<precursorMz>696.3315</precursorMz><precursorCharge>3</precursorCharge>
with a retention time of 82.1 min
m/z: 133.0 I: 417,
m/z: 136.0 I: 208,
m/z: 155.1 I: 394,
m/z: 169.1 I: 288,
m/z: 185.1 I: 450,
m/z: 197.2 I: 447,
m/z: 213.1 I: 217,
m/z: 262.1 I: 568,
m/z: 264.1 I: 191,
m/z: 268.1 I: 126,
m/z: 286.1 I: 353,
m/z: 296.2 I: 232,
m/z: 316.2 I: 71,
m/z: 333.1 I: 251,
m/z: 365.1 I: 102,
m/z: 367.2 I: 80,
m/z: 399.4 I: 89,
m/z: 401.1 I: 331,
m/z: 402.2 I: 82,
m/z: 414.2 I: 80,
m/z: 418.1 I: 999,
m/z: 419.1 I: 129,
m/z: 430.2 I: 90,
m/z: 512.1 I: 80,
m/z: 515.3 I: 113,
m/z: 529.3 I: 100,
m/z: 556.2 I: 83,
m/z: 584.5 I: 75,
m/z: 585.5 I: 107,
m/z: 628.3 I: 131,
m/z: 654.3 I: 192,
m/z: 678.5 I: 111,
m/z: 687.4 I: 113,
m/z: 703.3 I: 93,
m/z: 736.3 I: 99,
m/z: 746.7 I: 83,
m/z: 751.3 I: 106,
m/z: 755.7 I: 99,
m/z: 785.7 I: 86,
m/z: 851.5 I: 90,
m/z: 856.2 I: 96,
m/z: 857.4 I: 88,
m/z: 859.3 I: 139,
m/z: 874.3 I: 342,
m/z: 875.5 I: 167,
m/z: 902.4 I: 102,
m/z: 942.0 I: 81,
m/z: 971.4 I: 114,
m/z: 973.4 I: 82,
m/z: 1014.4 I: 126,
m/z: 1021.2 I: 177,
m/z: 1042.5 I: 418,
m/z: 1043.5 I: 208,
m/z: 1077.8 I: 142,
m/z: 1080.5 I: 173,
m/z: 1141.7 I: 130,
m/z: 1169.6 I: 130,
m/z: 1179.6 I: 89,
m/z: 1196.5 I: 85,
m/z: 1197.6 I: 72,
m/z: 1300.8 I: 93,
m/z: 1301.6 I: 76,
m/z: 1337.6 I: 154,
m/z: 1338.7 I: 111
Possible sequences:
1. FNAPVVPSSFHFGNPAPGMN	90%
Modified residues: none
Elemental formula: C96H135N25O26S
Monoisotopic mass: 2085.9731 Da
Precursor error: -0.2 ppm
Share of listed intensity explained: 31%
Cleavages seen: 9 of 19
Neutral mass: 2085.973 Da
Residues the ladder does not order: F1-N2, P7-N14, P15-A16, P17-G18
Peak identities: 133.0 [y1] | 262.1 [b2] | 264.1 [y2] | 316.2 [b3-NH3] | 333.1 [b3] | 401.1 [y4-NH3] | 402.2 [y4-NH3 13C] | 418.1 [y4] | 419.1 [y4 13C] | 430.2 [b4] | 529.3 [b5] | 628.3 [b6] | 751.3 [b14^2]

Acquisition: Source organism: Xenopus laevis. Streptavidin beads carrying biotinylated H3.3 tail peptides incubated with interphase or mitotic egg extracts, washed, on-bead trypsin/LysC digestion, C18 StageTip desalting; RSLCnano nanoLC coupled to an Orbitrap Fusion Tribrid; Sequest HF search (Proteome Discoverer). Sample details: material: egg extract; extract: biotinylated H3.3 N-terminal tail peptide pull-down, streptavidin beads. The proteins underwent trypsin digestion. Fragmented using HCD. The fragment scans are low resolution (about ±0.5 m/z).